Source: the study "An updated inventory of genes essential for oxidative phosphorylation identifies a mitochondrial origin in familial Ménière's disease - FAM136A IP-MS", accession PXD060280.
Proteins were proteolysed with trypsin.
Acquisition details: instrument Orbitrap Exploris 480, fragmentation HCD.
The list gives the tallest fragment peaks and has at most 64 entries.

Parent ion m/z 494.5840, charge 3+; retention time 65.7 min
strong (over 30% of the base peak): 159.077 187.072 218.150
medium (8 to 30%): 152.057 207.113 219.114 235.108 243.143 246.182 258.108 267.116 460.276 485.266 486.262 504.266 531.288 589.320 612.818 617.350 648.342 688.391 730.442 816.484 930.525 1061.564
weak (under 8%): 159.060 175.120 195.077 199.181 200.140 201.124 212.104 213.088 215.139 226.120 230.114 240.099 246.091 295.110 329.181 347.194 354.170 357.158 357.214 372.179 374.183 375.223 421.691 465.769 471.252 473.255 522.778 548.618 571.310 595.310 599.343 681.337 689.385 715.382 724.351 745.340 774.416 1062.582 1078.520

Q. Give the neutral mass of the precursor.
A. Multiplying (m/z − 1.00728) by 3 gives a neutral mass of 1480.730 Da.

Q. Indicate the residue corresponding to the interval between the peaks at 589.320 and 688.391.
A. The two peaks differ by 99.071; this matches valine (V), residue mass 99.068.

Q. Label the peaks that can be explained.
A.
- a2, 159.08
- b2, 187.07
- y2, 218.15
- int. AY-28, 207.11
- y6, 688.39
- y10^2+, 612.82
- y9^2+, 531.29
- y5, 589.32
- y8, 930.53
- int. YM-28, 267.12
- y11^2+, 648.34
- b3, 258.11
- int. AY, 235.11
- y7, 816.48
- y9, 1061.56
- y4, 460.28
- y8^2+, 465.77
- b3-18, 240.10
- y9-17^2+, 522.78
- int. MN, 246.09
- a3, 230.11
- y3, 347.19
- y2-17, 201.12
- int. ELE, 372.18
- y3-18, 329.18
- y5-18, 571.31
- int. MNK, 374.18
- int. YM, 295.11
- y2-18, 200.14
- int. KVE, 357.21
- int. MNKV, 473.26

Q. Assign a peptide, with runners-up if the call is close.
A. DAAYMNKVELEAK
Posterior probability: 0.99
Not ruled out: nothing close

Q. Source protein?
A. Keratin, type II cytoskeletal 75 (KRT75, O95678), residues 261 to 273 (shared; other genes: 1).

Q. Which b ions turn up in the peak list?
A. b2 and b3.

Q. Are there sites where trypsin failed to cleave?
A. The enzyme failed to cut after K7, giving a count of 1.

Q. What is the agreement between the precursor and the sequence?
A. We calculate m/z 494.5817, so the error is +4.7 ppm.